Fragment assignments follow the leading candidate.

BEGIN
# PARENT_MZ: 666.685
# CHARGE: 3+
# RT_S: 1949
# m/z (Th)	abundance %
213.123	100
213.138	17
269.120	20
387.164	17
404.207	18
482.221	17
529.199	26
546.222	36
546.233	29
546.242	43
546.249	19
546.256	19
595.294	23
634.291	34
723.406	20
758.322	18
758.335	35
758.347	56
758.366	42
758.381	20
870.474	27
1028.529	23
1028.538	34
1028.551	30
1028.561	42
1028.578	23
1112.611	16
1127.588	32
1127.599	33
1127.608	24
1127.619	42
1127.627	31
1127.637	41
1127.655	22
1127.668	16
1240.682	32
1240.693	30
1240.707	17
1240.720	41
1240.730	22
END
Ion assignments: 213.12 y2 +PP | 758.35 y7 | 723.41 b7 | 870.47 b8 +F | 1028.54 b10 +TG | 1127.61 b11 +V | 1240.69 b12 +L | 269.12 int. PNG | 482.22 int. PPTAD | 546.23 int. PNGYN
Interpretation: KPPTADLFTGVLPNGYNPP, 0.90
Modified residues: none
Calculated mass: 1997.0258 Da
Matched intensity: 30%
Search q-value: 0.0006
Organism: Homo sapiens
Residues whose order the peaks leave open: K1-L7, T9-G10, P13-N17

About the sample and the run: Material from Homo sapiens was analysed. The sample: run type: fraction series; strain: IHW09060; material: HLA-homozygous B lymphoblastoid cells; medium: RPMI with 15% fetal bovine serum and sodium pyruvate; extract: HLA-DQ-bound peptides (SPVL3 antibody affinity eluate); fraction: RP-HPLC fraction 24. Digestion: none; peptides measured without protease treatment. For these measurements the instrument was TripleTOF 5600.